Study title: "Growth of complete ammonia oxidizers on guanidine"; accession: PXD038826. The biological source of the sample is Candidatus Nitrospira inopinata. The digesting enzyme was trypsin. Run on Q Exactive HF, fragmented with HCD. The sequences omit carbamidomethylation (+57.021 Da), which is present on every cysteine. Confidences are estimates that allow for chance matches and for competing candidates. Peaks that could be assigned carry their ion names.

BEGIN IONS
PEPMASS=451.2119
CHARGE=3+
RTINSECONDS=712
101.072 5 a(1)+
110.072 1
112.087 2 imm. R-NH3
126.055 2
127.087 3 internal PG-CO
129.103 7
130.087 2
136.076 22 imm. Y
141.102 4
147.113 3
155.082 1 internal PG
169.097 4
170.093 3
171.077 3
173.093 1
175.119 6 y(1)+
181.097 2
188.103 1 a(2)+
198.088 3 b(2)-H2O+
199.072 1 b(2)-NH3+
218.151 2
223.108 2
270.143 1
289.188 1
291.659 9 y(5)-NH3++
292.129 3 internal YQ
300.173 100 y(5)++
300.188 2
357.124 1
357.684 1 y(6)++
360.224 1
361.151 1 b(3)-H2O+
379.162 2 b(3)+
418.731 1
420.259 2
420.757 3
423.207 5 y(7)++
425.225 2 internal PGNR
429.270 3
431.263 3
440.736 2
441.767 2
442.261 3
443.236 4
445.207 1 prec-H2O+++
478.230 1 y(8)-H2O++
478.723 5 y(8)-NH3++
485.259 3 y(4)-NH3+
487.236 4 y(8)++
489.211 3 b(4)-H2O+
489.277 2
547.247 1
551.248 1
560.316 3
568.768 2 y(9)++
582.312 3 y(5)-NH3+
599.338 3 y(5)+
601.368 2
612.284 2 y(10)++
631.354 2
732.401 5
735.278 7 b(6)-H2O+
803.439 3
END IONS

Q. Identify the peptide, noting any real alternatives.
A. QSYQMDPGNRR [near certain]

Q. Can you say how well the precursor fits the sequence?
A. Theoretical m/z 451.2106; mass error +2.9 ppm.

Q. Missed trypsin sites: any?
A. Cleavage did not occur after R10; the total is 1.